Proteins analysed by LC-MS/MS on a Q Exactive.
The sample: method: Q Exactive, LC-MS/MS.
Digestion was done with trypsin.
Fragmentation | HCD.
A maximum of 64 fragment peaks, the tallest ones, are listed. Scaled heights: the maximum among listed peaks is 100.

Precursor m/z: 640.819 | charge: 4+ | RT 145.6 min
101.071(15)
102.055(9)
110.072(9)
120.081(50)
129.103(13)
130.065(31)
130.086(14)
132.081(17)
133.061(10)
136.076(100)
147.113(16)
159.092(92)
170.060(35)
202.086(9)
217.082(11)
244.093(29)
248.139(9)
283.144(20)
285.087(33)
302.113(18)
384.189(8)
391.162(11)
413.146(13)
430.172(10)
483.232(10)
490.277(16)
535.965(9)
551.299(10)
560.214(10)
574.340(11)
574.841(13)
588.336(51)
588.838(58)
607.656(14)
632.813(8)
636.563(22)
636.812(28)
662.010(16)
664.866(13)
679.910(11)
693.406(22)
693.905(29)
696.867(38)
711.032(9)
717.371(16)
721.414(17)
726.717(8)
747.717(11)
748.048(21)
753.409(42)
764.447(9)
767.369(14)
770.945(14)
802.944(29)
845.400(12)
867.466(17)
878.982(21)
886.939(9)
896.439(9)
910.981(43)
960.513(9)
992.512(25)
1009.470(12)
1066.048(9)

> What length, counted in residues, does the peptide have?
Its length is 21 residues.

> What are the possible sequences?
1) WDQFYSEVLGRPTTLSETM[+15.9949]RK - near certain, 99%

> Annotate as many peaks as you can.
147.113: y_1
551.299: y_4
767.369: y_6
384.189: y_6^2+
696.867: y_12^2+
753.409: y_13^2+
802.944: y_14^2+
867.466: y_15^2+
910.981: y_16^2+
607.656: y_16^3+
992.512: y_17^2+
662.010: y_17^3+
1066.048: y_18^2+
711.032: y_18^3+
302.113: b_2
430.172: b_3
129.103: y_1-18
130.086: y_1-17
664.866: y_12-64^2+
721.414: y_13-64^2+
770.945: y_14-64^2+
878.982: y_16-64^2+
960.513: y_17-64^2+
413.146: b_3-17
560.214: b_4-17
636.563: precursor-17^4+
217.082: internal-SE
244.093: internal-DQ
391.162: internal-DQF
101.071: immonium Q
102.055: immonium E
120.081: immonium F
136.076: immonium Y
159.092: immonium W
636.812: precursor-17^4+ 13C

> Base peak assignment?
The ion at m/z 136.076 is immonium Y, corresponding to the immonium ion of tyrosine.

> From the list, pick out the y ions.
y1, y4, y6, y12, y13, y14, y15, y16, y17 and y18.

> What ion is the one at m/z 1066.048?
m/z: 1066.048 | Ion: y_18^2+ | Description: the last 18 residues (FYSEVLGRPTTLSETMRK), charge 2+

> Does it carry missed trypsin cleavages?
1, C-terminal to R20.